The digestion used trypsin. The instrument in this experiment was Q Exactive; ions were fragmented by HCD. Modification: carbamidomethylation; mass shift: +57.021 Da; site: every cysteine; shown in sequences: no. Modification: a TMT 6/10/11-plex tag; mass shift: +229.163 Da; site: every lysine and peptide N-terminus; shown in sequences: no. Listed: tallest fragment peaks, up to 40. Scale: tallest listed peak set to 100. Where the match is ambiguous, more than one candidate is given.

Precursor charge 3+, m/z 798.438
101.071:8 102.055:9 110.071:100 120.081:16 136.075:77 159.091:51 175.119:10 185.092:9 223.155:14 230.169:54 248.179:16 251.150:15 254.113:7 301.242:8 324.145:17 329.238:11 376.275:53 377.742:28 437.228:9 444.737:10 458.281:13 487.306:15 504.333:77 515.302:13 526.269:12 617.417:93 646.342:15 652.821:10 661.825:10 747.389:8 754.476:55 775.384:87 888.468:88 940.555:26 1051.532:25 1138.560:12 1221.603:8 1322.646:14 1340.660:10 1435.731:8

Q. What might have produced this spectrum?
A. VEGMEIYSTTLWHLQK - 99%

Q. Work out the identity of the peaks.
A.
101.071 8 imm(Q)
102.055 9 imm(E)
110.071 100 imm(H)
120.081 16 n/a
136.075 77 imm(Y)
159.091 51 imm(W)
175.119 10 n/a
185.092 9 n/a
223.155 14 internal-HL-CO
230.169 54 whole tag
248.179 16 n/a
251.150 15 internal-HL
254.113 7 n/a
301.242 8 a1
324.145 17 internal-WH
329.238 11 b1
376.275 53 y1
377.742 28 y4(2+)
437.228 9 internal-LWH
444.737 10 n/a
458.281 13 b2
487.306 15 a3
504.333 77 y2
515.302 13 b3
526.269 12 n/a
617.417 93 y3
646.342 15 b4
652.821 10 n/a
661.825 10 n/a
747.389 8 a5
754.476 55 y4
775.384 87 b5
888.468 88 b6
940.555 26 y5
1051.532 25 b7
1138.560 12 b8
1221.603 8 b9-H2O
1322.646 14 b10-H2O
1340.660 10 b10
1435.731 8 b11-H2O

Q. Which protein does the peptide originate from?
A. Cell division cycle protein 27 homolog (CDC27, P30260), residues 533 to 548.